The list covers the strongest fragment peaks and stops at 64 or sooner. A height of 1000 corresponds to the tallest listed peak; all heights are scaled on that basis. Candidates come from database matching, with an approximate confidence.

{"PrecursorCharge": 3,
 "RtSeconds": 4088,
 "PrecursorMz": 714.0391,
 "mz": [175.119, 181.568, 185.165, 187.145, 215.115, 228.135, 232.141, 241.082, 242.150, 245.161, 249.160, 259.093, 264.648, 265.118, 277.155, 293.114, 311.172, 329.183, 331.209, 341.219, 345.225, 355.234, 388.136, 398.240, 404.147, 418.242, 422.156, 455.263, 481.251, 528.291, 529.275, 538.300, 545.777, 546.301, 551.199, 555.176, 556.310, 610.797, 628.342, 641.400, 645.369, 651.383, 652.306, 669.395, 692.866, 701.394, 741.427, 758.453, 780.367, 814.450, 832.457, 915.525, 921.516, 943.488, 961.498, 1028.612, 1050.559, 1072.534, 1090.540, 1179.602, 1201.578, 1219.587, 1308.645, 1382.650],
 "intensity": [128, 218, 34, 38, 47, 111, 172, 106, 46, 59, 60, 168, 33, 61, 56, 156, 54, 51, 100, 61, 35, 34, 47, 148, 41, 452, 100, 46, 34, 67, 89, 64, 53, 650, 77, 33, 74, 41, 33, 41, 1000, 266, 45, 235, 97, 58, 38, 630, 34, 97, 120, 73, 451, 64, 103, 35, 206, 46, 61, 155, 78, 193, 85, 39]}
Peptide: GK(ac)K(ac)GTIYEEEYLVQSVGR
ID confidence: moderate
Alternative assignments: none found
Explained peaks:
mz,ion
645.369,y6
546.301,y5
758.453,y7
418.242,y4
921.516,y8
651.383,b6-18
669.395,b6
1050.559,y9
1219.587,b10
232.141,y2
259.093,internal-EE
293.114,internal-YE
1179.602,y10
398.240,b3
175.119,y1
832.457,b7
228.135,b2
241.082,internal-EE-18
961.498,b8
331.209,y3
422.156,internal-YEE
814.450,b7-18
529.275,y5-17
1308.645,y11
1201.578,b10-18
551.199,internal-YEEE
556.310,b5
528.291,y5-18
538.300,b5-18
943.488,b8-18
341.219,internal-K(ac)K(ac)
1090.540,b9
265.118,internal-YE-28
249.160,internal-IY-28
277.155,internal-IY
311.172,internal-K(ac)GT-18
545.777,b9^2+
329.183,internal-K(ac)GT
388.136,internal-EEE
215.115,y2-17
1072.534,b9-18
455.263,b4
404.147,internal-YEE-18
641.400,a6
1382.650,b11
741.427,y7-17
481.251,b8^2+
264.648,y5-18^2+
628.342,y6-17

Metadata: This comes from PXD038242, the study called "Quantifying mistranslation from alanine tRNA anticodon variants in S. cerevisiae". The sample material stems from Saccharomyces cerevisiae. Experimental condition: material: cells; medium: medium lacking leucine and uracil. Peptides were generated by digestion with trypsin. Instrument = Orbitrap Eclipse; fragmentation = HCD.